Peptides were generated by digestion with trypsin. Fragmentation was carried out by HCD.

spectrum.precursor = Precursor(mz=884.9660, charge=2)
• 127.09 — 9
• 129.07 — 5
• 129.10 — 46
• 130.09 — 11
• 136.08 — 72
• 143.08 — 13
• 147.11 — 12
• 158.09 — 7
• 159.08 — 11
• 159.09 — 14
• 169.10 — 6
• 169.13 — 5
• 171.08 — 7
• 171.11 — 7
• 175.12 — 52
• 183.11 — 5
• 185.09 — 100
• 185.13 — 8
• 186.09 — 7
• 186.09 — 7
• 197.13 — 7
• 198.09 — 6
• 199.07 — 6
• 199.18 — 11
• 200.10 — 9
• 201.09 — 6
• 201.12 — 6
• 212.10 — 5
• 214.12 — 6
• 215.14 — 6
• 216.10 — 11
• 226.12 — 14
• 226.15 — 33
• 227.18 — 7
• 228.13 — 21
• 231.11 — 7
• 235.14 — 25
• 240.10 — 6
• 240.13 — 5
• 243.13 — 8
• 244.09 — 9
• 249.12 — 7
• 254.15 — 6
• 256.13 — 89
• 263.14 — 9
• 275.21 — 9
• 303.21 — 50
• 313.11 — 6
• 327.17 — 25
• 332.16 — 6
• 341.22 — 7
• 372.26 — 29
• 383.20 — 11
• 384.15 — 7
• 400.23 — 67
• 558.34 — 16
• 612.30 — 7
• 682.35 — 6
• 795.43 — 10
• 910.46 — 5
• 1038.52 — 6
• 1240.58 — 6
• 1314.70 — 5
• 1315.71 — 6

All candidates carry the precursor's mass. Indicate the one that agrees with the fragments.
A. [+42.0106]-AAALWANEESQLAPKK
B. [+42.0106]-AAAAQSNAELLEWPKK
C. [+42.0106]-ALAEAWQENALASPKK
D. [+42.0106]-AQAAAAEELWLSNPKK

[+42.0106]-AAAAQSNAELLEWPKK, option B.

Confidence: 99%
Peak assignments:
147.11: y1+
275.21: y2+
372.26: y3+
558.34: y4+
1314.70: y11+
185.09: b2+
256.13: b3+
327.17: b4+
129.10: y1-H2O+
130.09: y1-NH3+
228.13: a3+
214.12: internal-AAA
159.09: W immonium
1315.71: y11+ iso1